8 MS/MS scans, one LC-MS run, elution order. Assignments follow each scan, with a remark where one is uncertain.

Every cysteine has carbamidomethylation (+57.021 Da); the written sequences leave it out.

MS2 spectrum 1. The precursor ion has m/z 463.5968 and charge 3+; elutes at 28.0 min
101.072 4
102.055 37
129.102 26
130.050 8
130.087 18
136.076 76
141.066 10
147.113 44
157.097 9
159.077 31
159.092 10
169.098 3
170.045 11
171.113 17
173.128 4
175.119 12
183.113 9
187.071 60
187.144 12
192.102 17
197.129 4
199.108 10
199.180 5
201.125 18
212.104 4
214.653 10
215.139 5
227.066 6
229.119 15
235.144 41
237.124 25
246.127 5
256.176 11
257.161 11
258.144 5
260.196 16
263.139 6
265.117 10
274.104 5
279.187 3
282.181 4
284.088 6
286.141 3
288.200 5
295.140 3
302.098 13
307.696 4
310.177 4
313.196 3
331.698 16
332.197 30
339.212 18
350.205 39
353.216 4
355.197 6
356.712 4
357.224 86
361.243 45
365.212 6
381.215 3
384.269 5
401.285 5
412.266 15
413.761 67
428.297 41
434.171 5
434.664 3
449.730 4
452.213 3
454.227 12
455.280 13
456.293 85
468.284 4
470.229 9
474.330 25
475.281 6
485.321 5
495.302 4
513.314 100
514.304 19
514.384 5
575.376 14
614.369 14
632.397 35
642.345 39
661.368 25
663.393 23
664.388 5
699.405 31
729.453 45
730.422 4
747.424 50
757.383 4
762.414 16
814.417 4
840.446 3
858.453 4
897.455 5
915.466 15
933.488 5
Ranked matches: {"RVTVGEDGTITIK": "moderate"}
Explained peaks:
- y1, 147.11
- y2, 260.20
- y3, 361.24
- y4, 474.33
- y5, 575.38
- y6, 632.40
- y7, 747.42
- y9, 933.49
- b2, 256.18
- b3, 357.22
- b4, 456.29
- b5, 513.31
- b5²⁺, 257.16
- b7, 757.38
- y1-H2O, 129.10
- y1-NH3, 130.09
- y5-H2O²⁺, 279.19
- y6-H2O²⁺, 307.70
- y7-H2O²⁺, 365.21
- y8-H2O, 858.45
- b3-H2O, 339.21
- b5-H2O, 495.30
- a4, 428.30
- a5, 485.32
- int(TVG), 258.14
- int(DGT), 274.10
- int(GED-H2O), 284.09
- int(VGE), 286.14
- int(GED), 302.10
- imm. E, 102.06

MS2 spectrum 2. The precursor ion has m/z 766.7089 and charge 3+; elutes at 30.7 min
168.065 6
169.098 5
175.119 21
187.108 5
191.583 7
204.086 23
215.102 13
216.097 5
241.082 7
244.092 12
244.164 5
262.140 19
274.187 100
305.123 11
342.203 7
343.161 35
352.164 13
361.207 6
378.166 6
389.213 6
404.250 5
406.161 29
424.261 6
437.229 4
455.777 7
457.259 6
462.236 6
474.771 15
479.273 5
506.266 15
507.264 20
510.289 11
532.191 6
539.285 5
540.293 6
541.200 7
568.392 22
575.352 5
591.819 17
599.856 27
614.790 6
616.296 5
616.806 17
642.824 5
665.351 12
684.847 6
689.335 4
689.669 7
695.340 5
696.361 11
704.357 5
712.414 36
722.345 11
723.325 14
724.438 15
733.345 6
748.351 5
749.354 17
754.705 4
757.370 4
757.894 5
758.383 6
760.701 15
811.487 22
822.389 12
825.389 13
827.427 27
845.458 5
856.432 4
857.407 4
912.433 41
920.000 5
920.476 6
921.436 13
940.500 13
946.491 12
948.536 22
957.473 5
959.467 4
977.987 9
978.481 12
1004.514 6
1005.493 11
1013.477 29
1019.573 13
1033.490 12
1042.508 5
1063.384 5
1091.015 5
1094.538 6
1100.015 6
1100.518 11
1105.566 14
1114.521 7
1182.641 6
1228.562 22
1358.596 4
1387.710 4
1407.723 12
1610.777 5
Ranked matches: {"VDQIKDQIENTTSEYEKEK at M+1": "very high"}
From protein: Heat shock protein 60 (PSYICH_LOCUS5793, A0A9P0CME0); Taxon: Psylliodes chrysocephalus
Explained peaks:
- y3, 404.25
- y5, 696.36
- y6, 825.39
- y7, 912.43
- y8, 1013.48
- y9, 1114.52
- y10, 1228.56
- y10²⁺, 614.79
- y14²⁺, 857.41
- y15²⁺, 921.44
- y16²⁺, 977.99
- b2, 215.10
- b3, 343.16
- b7, 827.43
- b8, 940.50
- b11²⁺, 642.82
- y17-NH3²⁺, 1033.49
- y18-NH3²⁺, 1091.02
- b12-NH3²⁺, 684.85
- a2, 187.11
- parent-NH3³⁺, 760.70
- y16²⁺ iso1, 978.48

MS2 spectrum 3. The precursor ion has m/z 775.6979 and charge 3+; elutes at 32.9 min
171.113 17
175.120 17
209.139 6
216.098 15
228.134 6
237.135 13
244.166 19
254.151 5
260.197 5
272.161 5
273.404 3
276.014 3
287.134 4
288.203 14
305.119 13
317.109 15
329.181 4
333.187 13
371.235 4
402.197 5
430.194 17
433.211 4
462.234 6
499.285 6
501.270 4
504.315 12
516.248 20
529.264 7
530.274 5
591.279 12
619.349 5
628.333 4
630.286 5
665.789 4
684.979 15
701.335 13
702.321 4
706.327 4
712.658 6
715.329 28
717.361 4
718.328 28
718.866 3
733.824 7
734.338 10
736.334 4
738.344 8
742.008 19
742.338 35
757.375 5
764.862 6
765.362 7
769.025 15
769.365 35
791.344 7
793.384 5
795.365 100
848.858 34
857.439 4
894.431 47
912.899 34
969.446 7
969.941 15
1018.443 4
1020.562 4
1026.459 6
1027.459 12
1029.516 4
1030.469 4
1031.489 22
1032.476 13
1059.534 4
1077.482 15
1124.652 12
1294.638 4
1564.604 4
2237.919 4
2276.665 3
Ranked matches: {"VATNLKDDCQFHVGFEEASR at M+2": "very high"}
From protein: Thioredoxin domain-containing protein (PSYICH_LOCUS3985, A0A9P0CIT8); Taxon: Psylliodes chrysocephalus
Explained peaks:
- y1, 175.12
- y3, 333.19
- y4, 462.23
- y5, 591.28
- y6, 738.34
- y7, 795.37
- y8, 894.43
- y9, 1031.49
- y9²⁺, 516.25
- y12²⁺, 733.82
- y13²⁺, 791.34
- y14²⁺, 848.86
- y15²⁺, 912.90
- y16²⁺, 969.45
- y17²⁺, 1026.46
- y18³⁺, 718.33
- y19³⁺, 742.01
- b2, 171.11
- b3, 272.16
- b5, 499.29
- b8, 857.44
- b12²⁺, 715.33
- b13²⁺, 764.86
- b14²⁺, 793.38
- y5-H2O²⁺, 287.13
- b3-H2O, 254.15
- b12-H2O²⁺, 706.33
- a3, 244.17
- parent-H2O³⁺, 769.03
- parent-NH3³⁺, 769.37
- int(HV-CO), 209.14
- int(TN), 216.10
- int(NL), 228.13
- int(HV), 237.14
- int(TNL), 329.18
- int(VGFE), 433.21
- y19³⁺ iso1, 742.34
- b13²⁺ iso1, 765.36
- y16²⁺ iso1, 969.94

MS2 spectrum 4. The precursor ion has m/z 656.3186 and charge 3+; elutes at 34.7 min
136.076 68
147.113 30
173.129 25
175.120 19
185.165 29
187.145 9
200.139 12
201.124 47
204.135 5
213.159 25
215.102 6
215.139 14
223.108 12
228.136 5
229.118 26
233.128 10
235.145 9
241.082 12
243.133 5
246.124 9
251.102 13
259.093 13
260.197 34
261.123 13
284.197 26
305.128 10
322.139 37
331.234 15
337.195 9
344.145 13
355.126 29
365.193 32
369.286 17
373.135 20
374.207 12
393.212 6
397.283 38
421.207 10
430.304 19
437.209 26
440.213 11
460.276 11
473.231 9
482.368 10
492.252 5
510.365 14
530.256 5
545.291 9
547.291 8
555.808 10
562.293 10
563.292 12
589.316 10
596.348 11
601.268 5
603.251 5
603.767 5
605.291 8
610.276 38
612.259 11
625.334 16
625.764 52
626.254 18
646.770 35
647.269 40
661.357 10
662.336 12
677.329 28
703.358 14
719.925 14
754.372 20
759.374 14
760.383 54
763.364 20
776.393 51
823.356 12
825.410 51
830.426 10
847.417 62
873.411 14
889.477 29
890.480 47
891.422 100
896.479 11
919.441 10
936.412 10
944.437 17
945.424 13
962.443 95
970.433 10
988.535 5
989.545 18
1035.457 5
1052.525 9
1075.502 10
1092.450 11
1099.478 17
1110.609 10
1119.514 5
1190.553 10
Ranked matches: {"GATDKGFVDIDSGNEEALK at M+1": "very high"}
From protein: Cathepsin L (PSYICH_LOCUS10168, A0A9P0D0D5); Taxon: Psylliodes chrysocephalus
Explained peaks:
- y1, 147.11
- y2, 260.20
- y3, 331.23
- y4, 460.28
- y5, 589.32
- y6, 703.36
- y7, 760.38
- y8, 847.42
- y9, 962.44
- y11, 1190.55
- y17²⁺, 919.44
- b5, 473.23
- b6, 530.26
- b7, 677.33
- b8, 776.39
- b9, 891.42
- y9-H2O, 944.44
- y9-NH3, 945.42
- b8-NH3, 759.37
- b9-H2O, 873.41
- b9-H2O²⁺, 437.21
- int(DID), 344.15
- int(NEE-H2O), 355.13
- int(NEE), 373.14

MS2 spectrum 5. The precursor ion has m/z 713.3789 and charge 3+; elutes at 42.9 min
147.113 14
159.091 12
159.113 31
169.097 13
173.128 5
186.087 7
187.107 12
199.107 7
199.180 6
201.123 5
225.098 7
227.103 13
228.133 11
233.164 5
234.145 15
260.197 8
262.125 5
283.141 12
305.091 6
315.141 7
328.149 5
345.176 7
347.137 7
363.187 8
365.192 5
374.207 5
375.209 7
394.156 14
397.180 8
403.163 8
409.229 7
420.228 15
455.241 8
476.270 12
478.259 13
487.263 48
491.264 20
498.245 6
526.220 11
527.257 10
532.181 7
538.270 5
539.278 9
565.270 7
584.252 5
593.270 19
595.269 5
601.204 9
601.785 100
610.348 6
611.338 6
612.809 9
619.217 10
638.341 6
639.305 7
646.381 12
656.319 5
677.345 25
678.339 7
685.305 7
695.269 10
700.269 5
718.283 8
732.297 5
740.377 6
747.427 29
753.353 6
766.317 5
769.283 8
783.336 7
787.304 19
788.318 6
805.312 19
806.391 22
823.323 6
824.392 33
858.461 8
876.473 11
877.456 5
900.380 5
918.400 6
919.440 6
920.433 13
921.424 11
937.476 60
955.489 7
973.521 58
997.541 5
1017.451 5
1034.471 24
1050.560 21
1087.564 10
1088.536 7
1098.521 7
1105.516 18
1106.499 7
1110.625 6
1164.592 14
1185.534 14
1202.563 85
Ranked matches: {"GQIEHSTALLNPETGLIESK at M+1": "very high"}
From protein: Moesin/ezrin/radixin homolog 1 (PSYICH_LOCUS12471, A0A9P0D1A4); Taxon: Psylliodes chrysocephalus
Explained peaks:
- y1, 147.11
- y2, 234.15
- y3, 363.19
- y4, 476.27
- y6, 646.38
- y7, 747.43
- y8, 876.47
- y9, 973.52
- y9²⁺, 487.26
- y10, 1087.56
- b2, 186.09
- b5, 565.27
- b5²⁺, 283.14
- b7, 753.35
- b8, 824.39
- b9, 937.48
- b10, 1050.56
- b11, 1164.59
- y3-H2O, 345.18
- y8-H2O, 858.46
- y9-H2O²⁺, 478.26
- int(PET), 328.15
- int(PETGLI), 611.34

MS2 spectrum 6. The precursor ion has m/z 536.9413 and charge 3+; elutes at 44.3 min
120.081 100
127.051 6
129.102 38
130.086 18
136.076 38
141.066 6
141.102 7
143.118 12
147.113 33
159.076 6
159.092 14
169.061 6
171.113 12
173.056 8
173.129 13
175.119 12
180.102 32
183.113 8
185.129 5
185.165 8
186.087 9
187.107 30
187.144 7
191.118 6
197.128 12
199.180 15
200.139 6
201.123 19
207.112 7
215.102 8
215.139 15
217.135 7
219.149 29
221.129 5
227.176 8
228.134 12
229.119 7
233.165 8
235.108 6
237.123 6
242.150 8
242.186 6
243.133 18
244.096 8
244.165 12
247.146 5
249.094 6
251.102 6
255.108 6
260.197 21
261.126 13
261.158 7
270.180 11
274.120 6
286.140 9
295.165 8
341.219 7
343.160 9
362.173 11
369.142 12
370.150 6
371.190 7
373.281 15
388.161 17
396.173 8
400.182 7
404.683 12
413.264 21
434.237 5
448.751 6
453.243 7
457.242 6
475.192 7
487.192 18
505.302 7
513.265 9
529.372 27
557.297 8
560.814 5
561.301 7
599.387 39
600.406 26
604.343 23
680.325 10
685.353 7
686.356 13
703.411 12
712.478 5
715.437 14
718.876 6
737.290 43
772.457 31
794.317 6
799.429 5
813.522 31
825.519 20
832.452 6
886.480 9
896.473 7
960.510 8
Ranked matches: {"SYHSFDVGDAGVILK at M+1": "very high"}
From protein: Phospholipase A-2-activating protein (PSYICH_LOCUS15306, A0A9P0DDT2); Taxon: Psylliodes chrysocephalus
Explained peaks:
- y1, 147.11
- y2, 260.20
- y3, 373.28
- y3²⁺, 187.14
- y5, 529.37
- y6, 600.41
- y7, 715.44
- y8, 772.46
- y13³⁺, 453.24
- b2, 251.10
- b3, 388.16
- b4, 475.19
- b6, 737.29
- y1-H2O, 129.10
- y1-NH3, 130.09
- y2-H2O, 242.19
- b3-H2O, 370.15
- int(AGV), 228.13
- int(GVI), 270.18
- int(AGVI), 341.22
- int(VGDA), 343.16
- int(FDV), 362.17
- int(HSFD), 487.19
- imm. F, 120.08
- imm. Y, 136.08

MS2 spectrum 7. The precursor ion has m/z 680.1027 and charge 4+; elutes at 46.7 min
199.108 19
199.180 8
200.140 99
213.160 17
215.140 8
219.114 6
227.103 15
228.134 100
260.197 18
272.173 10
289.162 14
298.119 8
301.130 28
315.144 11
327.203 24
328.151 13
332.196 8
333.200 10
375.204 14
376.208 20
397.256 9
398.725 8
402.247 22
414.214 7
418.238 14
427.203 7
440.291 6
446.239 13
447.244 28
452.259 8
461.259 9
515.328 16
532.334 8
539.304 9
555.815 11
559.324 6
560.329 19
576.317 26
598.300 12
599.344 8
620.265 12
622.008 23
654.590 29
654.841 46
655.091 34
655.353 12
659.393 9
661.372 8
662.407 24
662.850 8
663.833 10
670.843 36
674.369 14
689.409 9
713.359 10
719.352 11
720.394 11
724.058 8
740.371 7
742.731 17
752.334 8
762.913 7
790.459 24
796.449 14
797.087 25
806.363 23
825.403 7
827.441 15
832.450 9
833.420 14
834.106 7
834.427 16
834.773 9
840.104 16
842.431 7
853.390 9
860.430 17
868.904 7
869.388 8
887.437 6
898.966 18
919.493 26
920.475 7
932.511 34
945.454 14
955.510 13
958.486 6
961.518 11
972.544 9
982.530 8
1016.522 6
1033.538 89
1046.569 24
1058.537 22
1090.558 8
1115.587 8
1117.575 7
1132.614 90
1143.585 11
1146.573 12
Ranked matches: {"TPEYGPAHPIESIVDKWHYVHLK at M+1": "very high"}
From protein: Inorganic pyrophosphatase (PSYICH_LOCUS2874, A0A9P0CJ13); Taxon: Psylliodes chrysocephalus
Explained peaks:
- y2, 260.20
- y3, 397.26
- y5, 659.39
- y6, 796.45
- y6²⁺, 398.73
- y7, 982.53
- y8²⁺, 555.82
- y12²⁺, 762.91
- y13²⁺, 827.44
- y15²⁺, 932.51
- y15³⁺, 622.01
- y19³⁺, 742.73
- y20³⁺, 797.09
- y21³⁺, 840.10
- y22⁴⁺, 654.59
- b2, 199.11
- b3, 328.15
- b8, 853.39
- y22⁴⁺ iso1, 654.84
- y22⁴⁺ iso2, 655.09

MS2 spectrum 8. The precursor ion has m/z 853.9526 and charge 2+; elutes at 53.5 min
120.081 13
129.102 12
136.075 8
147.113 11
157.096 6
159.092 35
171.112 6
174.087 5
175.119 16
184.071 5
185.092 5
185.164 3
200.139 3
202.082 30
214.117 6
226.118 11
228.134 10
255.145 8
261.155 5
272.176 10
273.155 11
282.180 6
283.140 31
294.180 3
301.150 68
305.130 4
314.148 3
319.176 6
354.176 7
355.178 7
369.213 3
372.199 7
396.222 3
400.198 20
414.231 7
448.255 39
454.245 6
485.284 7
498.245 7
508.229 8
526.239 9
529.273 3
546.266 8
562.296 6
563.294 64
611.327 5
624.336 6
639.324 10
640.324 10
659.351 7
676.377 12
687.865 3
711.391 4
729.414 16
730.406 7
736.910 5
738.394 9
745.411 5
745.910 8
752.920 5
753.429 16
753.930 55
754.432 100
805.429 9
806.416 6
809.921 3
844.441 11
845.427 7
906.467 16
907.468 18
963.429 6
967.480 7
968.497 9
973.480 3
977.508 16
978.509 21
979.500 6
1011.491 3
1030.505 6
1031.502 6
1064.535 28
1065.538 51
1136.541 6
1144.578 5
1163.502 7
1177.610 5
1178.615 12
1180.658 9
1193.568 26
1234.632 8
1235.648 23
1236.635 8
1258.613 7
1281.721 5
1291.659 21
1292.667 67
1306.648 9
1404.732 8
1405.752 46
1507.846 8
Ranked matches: {"NSVLGGLSATEIPQYR at M+2": "very high"}
From protein: Dihydropyrimidine dehydrogenase [NADP(+)] (PSYICH_LOCUS12909, A0A9P0D0K9); Taxon: Psylliodes chrysocephalus
Explained peaks:
- y1, 175.12
- y4, 563.29
- y5, 676.38
- y6, 805.43
- y7, 906.47
- y8, 977.51
- y9, 1064.54
- y10, 1177.61
- y11, 1234.63
- y12, 1291.66
- y13, 1404.73
- b2, 202.08
- b3, 301.15
- b4, 414.23
- y4-NH3, 546.27
- y5-NH3, 659.35
- b2-H2O, 184.07
- b3-H2O, 283.14
- b4-H2O, 396.22
- b7-NH3, 624.34
- a2, 174.09
- a3, 273.16
- parent-NH3²⁺, 844.44
- int(LGG), 228.13
- imm. Y, 136.08
- y7 iso1, 907.47
- y8 iso1, 978.51
- y9 iso1, 1065.54
- y10 iso1, 1178.62
- y12 iso1, 1292.67

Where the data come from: The sample was sourced from Psylliodes chrysocephalus. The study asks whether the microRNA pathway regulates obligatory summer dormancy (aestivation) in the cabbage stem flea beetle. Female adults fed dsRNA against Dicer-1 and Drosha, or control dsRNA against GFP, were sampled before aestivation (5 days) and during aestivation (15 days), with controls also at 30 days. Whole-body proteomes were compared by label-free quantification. Peptides were generated by digestion with trypsin. MS2 spectra: HCD, acquired on Q Exactive.